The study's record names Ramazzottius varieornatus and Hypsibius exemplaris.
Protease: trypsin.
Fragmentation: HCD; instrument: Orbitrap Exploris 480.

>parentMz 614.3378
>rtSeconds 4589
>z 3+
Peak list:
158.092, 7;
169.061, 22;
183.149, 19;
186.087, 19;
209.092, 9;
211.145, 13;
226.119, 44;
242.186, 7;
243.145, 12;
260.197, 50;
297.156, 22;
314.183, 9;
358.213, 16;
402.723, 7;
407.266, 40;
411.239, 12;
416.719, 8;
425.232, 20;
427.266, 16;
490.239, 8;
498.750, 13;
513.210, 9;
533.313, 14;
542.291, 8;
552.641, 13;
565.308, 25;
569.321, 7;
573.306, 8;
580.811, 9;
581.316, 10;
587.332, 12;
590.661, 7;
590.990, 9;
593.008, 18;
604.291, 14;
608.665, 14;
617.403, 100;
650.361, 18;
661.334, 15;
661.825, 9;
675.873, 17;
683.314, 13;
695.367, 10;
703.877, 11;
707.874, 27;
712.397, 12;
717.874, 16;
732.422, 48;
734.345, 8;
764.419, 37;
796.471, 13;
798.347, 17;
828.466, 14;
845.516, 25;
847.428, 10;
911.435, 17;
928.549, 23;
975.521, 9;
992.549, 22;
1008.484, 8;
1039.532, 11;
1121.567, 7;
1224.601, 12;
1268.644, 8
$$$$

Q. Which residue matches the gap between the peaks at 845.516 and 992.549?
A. The two peaks differ by 147.033; this matches methionine (M) with oxidation, residue mass 147.035.

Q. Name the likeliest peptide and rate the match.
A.
1. ANKIDGLHM[+15.9949]IDPIFLK: 99%

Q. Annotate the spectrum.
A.
ion	m/z
y5	617.40
y2	260.20
y13-CH4SO++	732.42
y3	407.27
y13++	764.42
y12++	707.87
y7	845.52
y9++	565.31
y8-CH4SO	928.55
b3-NH3	297.16
b2-NH3	169.06
y8	992.55
b8++	425.23
int. PI-CO	183.15
b2	186.09
parent-CH4SO+++	593.01
y11++	650.36
y12-CH4SO++	675.87
b13++	717.87
int. PIF	358.21
b4	427.27
b12++	661.33
parent-NH3+++	608.67
b11-NH3++	604.29
y14++	828.47
y14+++	552.64
b9++	498.75
int. PI	211.15
b7	712.40
int. NK	243.15
b11	1224.60
b7-NH3	695.37
y15+++ M+1	590.99
int. HM[+15.9949]ID	513.21
y8-NH3	975.52
b3	314.18
b8-NH3++	416.72
b5	542.29
b9-NH3++	490.24
a2	158.09
y2-H2O	242.19
y15+++	590.66